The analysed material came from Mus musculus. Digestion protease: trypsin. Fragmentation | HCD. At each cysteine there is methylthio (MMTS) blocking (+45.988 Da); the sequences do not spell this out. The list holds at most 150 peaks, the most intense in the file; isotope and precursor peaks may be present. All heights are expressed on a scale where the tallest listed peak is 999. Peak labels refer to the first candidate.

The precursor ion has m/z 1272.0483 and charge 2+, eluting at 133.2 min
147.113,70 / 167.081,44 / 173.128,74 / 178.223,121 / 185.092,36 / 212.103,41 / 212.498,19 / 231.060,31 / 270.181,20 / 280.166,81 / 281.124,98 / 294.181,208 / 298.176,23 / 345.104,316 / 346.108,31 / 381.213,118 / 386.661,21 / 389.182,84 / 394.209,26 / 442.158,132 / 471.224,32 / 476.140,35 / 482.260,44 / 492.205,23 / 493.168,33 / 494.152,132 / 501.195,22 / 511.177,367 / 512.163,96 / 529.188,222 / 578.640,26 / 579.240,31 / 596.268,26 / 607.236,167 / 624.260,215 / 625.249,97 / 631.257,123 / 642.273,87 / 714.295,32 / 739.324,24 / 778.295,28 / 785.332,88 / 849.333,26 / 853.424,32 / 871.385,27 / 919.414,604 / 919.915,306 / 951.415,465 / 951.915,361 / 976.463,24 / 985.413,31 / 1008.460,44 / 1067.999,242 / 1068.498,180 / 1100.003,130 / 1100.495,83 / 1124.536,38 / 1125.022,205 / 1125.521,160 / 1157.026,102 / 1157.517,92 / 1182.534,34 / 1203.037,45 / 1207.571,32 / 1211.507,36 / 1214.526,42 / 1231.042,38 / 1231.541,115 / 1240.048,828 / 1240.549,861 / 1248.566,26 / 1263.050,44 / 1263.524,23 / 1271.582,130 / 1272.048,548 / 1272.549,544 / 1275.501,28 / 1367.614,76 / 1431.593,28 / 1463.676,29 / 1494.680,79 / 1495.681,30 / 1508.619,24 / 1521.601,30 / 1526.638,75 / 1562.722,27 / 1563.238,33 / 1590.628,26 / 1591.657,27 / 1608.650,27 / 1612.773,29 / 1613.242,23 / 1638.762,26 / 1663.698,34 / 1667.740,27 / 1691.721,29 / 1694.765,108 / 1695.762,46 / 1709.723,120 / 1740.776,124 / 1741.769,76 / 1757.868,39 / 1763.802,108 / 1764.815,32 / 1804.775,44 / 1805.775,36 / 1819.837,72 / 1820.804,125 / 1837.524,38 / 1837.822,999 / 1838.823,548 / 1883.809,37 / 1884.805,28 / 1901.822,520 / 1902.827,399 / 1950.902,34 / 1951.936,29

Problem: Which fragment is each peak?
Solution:
147.113  y1 +K
294.181  y2 +F
381.213  y3 +S
482.260  y4 +T
631.257  y5 +C
778.295  y6 +M[Oxidation]
849.333  y7 +A
1275.501  y11
1431.593  y12 +R
1804.775  y15 +PFE
1901.822  y16 +P
951.415  y16^2
1100.003  y19^2 +PSL
1157.026  y20^2 +N
1214.526  y21^2 +D
231.060  b2 +DD
345.104  b3 +N
442.158  b4 +P
529.188  b5 +S
642.273  b6 +L
739.324  b7 +P
1494.680  b13
1694.765  b15 +AE
714.295  y6-CH4SO
785.332  y7-CH4SO
985.413  y9-CH4SO
1211.507  y11-CH4SO
1367.614  y12-CH4SO
1740.776  y15-CH4SO
1837.822  y16-CH4SO
1883.809  y16-H2O
919.414  y16-CH4SO^2
1950.902  y17-CH4SO
1067.999  y19-CH4SO^2
1125.022  y20-CH4SO^2
1182.534  y21-CH4SO^2
511.177  b5-H2O
512.163  b5-NH3
624.260  b6-H2O
625.249  b6-NH3
501.195  a5
1240.048  precursor-CH4SO^2
1263.050  precursor-H2O^2
1263.524  precursor-NH3^2
1272.048  precursor^2
280.166  internal PSL-H2O
298.176  internal PSL
471.224  internal PPFE
346.108  b3 iso1
919.915  y16-CH4SO^2 iso1
951.915  y16^2 iso1
1068.498  y19-CH4SO^2 iso1
1125.521  y20-CH4SO^2 iso1
1240.549  precursor-CH4SO^2 iso1
1272.549  precursor^2 iso1
1495.681  b13 iso1
1695.762  b15 iso1
1741.769  y15-CH4SO iso1
1805.775  y15 iso1
1838.823  y16-CH4SO iso1
1884.805  y16-H2O iso1
1902.827  y16 iso1

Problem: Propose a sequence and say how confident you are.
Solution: DDNPSLPPFERPEAEAM[Oxidation]CTSFK
Estimated confidence: very high

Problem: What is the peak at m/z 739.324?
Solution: m/z 739.324 is labelled b7, which refers to the first 7 residues (DDNPSLP), charge 1+.

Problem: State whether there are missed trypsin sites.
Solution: It has none.

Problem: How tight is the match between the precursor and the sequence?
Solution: +0.2 ppm, based on a calculated m/z of 1272.0480.